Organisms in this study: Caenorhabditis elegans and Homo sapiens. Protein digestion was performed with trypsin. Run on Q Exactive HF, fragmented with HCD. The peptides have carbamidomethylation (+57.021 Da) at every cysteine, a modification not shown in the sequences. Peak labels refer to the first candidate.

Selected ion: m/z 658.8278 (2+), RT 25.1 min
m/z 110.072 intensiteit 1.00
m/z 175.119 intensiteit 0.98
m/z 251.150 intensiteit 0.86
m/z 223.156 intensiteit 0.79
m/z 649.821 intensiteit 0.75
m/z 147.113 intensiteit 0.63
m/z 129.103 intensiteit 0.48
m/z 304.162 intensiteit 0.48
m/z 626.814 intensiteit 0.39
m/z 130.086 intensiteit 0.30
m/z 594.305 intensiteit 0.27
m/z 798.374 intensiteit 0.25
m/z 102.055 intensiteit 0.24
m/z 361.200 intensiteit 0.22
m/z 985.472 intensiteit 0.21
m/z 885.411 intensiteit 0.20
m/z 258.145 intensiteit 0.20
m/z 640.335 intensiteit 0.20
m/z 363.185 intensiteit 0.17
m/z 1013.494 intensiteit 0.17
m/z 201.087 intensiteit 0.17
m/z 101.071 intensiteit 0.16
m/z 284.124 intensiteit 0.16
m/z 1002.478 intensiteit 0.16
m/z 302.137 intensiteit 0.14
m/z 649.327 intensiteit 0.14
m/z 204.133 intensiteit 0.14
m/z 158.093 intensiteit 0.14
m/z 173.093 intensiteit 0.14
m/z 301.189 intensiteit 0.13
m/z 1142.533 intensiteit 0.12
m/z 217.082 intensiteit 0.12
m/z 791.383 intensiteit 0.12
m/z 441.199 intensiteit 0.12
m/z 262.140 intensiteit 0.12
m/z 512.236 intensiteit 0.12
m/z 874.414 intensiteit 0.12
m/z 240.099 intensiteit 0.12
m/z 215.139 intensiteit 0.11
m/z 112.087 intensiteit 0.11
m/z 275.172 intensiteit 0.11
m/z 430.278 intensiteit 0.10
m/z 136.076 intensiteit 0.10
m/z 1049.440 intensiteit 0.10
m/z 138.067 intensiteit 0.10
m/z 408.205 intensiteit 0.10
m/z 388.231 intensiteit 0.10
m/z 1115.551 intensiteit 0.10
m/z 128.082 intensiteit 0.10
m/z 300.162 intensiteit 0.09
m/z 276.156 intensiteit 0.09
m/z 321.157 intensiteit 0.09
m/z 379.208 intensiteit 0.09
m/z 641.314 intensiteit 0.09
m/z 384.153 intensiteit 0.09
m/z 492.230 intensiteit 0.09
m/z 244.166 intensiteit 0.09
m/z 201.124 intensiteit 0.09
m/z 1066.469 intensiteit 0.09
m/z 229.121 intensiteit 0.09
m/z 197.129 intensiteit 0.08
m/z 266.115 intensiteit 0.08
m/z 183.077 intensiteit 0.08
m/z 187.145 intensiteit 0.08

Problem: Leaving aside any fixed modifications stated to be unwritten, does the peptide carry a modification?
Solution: Nope.

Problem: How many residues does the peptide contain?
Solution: Length: 11 residues.

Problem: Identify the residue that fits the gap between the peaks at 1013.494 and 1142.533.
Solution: The spacing of 129.039 matches glutamate (E), whose residue mass is 129.043.

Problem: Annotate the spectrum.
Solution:
a1 102.055
imm R-NH3 112.087
y1-NH3 158.093
a2 173.093
y1 175.119
b2-H2O 183.077
b2 201.087
b3-H2O 284.124
b3 302.137
y2 304.162
y6++ 408.205
y10++ 594.305
prec-H2O++ 649.821
y6-NH3 798.374
y7-NH3 885.411
b9 1013.494
b10 1142.533

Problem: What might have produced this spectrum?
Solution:
1) EATLSPEREER	secure

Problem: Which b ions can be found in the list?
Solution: b2, b3, b9 and b10.